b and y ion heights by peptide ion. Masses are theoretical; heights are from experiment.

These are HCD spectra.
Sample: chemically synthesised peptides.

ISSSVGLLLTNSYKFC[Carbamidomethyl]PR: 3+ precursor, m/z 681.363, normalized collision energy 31
- 175.1190   0.43 y_1
- 201.1234   0.85 b_2
- 272.1717   0.21 y_2
- 432.2024   0.22 y_3
- 536.2557   0.15 y_8 2+
- 579.2708   0.21 y_4
- 586.7795   0.22 y_9 2+
- 643.3215   0.56 y_10 2+
- 699.8635   0.45 y_11 2+
- 707.3657   0.24 y_5
- 756.4056   0.20 y_12 2+
- 784.9163   1.00 y_13 2+
- 834.4505   0.33 y_14 2+
- 870.4291   0.15 y_6
- 877.9666   0.28 y_15 2+
- 921.4825   0.51 y_16 2+
- 957.4611   0.17 y_7
- 964.9986   0.60 y_17 2+
- 1071.5040   0.19 y_8
- 1172.5518   0.34 y_9
- 1285.6357   0.23 y_10
- 1398.7198   0.16 y_11

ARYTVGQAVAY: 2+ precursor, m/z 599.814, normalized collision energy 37
- 182.0812   0.71 y_1
- 228.1455   0.03 b_2
- 253.1183   0.31 y_2
- 388.7061   0.06 b_7 2+
- 424.2247   0.11 b_8 2+
- 492.2565   0.06 b_4
- 591.3250   0.22 b_5
- 648.3464   0.19 b_6
- 776.4050   0.61 b_7
- 847.4421   1.00 b_8
- 946.5105   0.20 b_9
- 1017.5476   0.06 b_10

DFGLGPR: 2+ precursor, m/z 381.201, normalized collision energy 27
- 175.1190   0.03 y_1
- 221.6423   0.01 y_4 2+
- 263.1026   0.14 b_2
- 272.1717   0.03 y_2
- 320.1241   0.12 b_3
- 323.6872   0.01 y_6 2+
- 329.1932   0.29 y_3
- 433.2082   0.01 b_4
- 442.2773   0.12 y_4
- 499.2987   1.00 y_5
- 646.3671   0.01 y_6

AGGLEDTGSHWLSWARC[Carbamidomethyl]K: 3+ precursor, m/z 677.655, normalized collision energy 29
- 129.0659   0.09 b_2
- 147.1128   0.04 y_1
- 186.0873   0.16 b_3
- 299.1714   0.09 b_4
- 307.1435   0.02 y_2
- 404.2001   0.03 y_6 2+
- 428.2140   0.04 b_5
- 460.7422   0.01 y_7 2+
- 463.2446   0.03 y_3
- 534.2817   0.05 y_4
- 543.2409   0.03 b_6
- 553.7819   0.02 y_8 2+
- 622.3113   0.05 y_9 2+
- 644.2886   0.02 b_7
- 665.8273   0.05 y_10 2+
- 694.3380   0.20 y_11 2+
- 720.3610   0.05 y_5
- 744.8619   0.37 y_12 2+
- 784.8600   0.01 b_15 2+
- 802.3754   0.64 y_13 2+
- 807.3930   0.17 y_6
- 866.8967   1.00 y_14 2+
- 920.4771   0.07 y_7
- 923.4387   0.10 y_15 2+
- 925.4010   0.01 b_10
- 942.9260   0.02 b_17 2+
- 951.9494   0.19 y_16 2+
- 980.4601   0.16 y_17 2+
- 1106.5564   0.08 y_8

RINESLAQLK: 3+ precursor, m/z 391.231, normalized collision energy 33
- 147.1128   0.92 y_1
- 230.1499   0.14 y_4 2+
- 260.1969   0.72 y_2
- 270.1924   0.33 b_2
- 384.2354   0.78 b_3
- 388.2554   0.14 y_3
- 459.2926   1.00 y_4
- 513.2780   0.81 b_4
- 600.3100   0.48 b_5
- 659.4086   0.12 y_6

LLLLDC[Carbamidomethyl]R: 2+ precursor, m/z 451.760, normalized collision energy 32
- 175.1190   0.07 y_1
- 227.1754   0.42 b_2
- 282.1339   0.01 y_4 2+
- 335.1496   0.75 y_2
- 338.6760   0.01 y_5 2+
- 340.2595   0.04 b_3
- 450.1765   0.20 y_3
- 563.2606   0.39 y_4
- 676.3447   1.00 y_5
- 789.4287   0.18 y_6

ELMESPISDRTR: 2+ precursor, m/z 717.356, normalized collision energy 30
- 175.1190   0.20 y_1
- 243.1339   0.39 b_2
- 276.1666   0.16 y_2
- 374.1744   0.12 b_3
- 422.7354   0.26 y_7 2+
- 432.2677   0.60 y_3
- 466.2514   1.00 y_8 2+
- 503.2170   0.07 b_4
- 530.7727   0.09 y_9 2+
- 547.2947   0.03 y_4
- 590.2490   0.08 b_5
- 596.2930   0.40 y_10 2+
- 634.3267   0.04 y_5
- 652.8350   0.74 y_11 2+
- 800.3859   0.03 b_7
- 844.4636   0.20 y_7
- 931.4955   0.13 y_8
- 1002.4448   0.09 b_9
- 1060.5382   0.10 y_9
- 1158.5459   0.03 b_10
- 1191.5786   0.03 y_10
- 1259.5936   0.04 b_11